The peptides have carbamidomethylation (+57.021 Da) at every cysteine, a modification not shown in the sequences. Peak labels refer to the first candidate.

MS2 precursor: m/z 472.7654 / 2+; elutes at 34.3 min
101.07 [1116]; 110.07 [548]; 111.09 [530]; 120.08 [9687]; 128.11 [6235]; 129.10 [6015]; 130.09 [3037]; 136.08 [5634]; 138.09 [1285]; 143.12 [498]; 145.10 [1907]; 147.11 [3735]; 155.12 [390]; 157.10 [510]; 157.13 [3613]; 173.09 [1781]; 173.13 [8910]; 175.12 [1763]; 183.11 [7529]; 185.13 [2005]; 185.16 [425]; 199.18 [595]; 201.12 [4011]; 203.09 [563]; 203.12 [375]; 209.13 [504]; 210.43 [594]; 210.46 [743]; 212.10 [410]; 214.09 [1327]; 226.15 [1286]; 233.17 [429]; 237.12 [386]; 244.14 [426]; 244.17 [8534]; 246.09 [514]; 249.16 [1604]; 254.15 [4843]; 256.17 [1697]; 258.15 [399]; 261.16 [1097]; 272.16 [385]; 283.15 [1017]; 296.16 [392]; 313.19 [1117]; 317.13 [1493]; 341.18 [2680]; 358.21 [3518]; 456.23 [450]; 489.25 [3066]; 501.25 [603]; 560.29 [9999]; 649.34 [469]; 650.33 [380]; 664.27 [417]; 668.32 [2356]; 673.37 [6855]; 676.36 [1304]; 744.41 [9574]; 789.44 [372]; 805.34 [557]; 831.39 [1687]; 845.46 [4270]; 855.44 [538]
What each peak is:
147.11: y1
244.17: y2
358.21: y3
489.25: y4
560.29: y5
673.37: y6
744.41: y7
845.46: y8
201.12: b2
272.16: b3
129.10: y1-18
130.09: y1-17
226.15: y2-18
341.18: y3-17
183.11: b2-18
254.15: b3-18
173.13: a2
145.10: int TA-28
157.13: int AI-28
173.09: int TA
185.13: int AI
203.09: int AM
212.10: int NP
246.09: int MN
256.17: int AIA
317.13: int AMN
Interpretation: VTAIAMNPK
Est. probability: 99%
Modifications: none | Matched intensity: 68% | Bond coverage: 8 of 8 | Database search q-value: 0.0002 | Protein match: Stage V sporulation protein D (Sporulation-specific penicillin-binding protein) (spoVD, Q182Z0) | Residues: 244-252 | Taxon: Clostridioides difficile | Stretches of unproven order: none

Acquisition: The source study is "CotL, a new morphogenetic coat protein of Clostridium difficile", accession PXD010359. Sample species: Clostridioides difficile 630. Experimental condition: strain: 630; material: spores; extract: total spore proteins, urea 8 M. Peptides were generated by digestion with trypsin. For these measurements the instrument was Q Exactive HF and fragmentation was done by HCD.